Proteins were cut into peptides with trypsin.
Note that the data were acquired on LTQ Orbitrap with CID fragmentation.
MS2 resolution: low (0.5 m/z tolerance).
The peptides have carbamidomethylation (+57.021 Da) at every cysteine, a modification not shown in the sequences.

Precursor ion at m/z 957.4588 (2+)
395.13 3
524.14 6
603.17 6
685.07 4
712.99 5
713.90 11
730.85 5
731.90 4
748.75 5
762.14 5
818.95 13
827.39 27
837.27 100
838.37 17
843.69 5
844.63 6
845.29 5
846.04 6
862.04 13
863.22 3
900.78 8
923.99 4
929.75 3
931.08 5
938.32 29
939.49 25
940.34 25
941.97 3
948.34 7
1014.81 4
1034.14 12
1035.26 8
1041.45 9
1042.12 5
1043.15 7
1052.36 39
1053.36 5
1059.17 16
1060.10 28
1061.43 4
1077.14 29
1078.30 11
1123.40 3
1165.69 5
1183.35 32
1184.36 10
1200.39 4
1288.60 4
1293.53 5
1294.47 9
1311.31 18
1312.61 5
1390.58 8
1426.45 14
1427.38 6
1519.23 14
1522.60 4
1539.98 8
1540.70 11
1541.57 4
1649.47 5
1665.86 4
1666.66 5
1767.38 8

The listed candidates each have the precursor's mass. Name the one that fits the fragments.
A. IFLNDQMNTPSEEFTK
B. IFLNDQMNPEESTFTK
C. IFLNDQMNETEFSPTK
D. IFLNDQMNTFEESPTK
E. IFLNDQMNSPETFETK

Option A: IFLNDQMNTPSEEFTK. Per candidate, the matched b and y ions number 19 for A, 15 for B, 13 for C, 15 for D and 15 for E.

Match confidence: confident
Fragment annotation: 395.13 [y_3], 524.14 [y_4], 603.17 [b_5], 713.90 [y_12(2+)], 827.39 [y_14(2+)], 837.27 [y_7], 838.37 [y_7+i], 845.29 [b_7-17], 862.04 [b_7], 863.22 [b_7+i], 900.78 [y_15(2+)], 938.32 [y_8], 1052.36 [y_9], 1053.36 [y_9+i], 1059.17 [b_9-18], 1077.14 [b_9], 1078.30 [b_9+i], 1183.35 [y_10], 1184.36 [y_10+i], 1293.53 [y_11-18], 1294.47 [y_11-17], 1311.31 [y_11], 1390.58 [b_12], 1426.45 [y_12], 1427.38 [y_12+i], 1522.60 [y_13-18], 1540.70 [y_13], 1541.57 [y_13+i], 1649.47 [b_14-17], 1666.66 [b_14]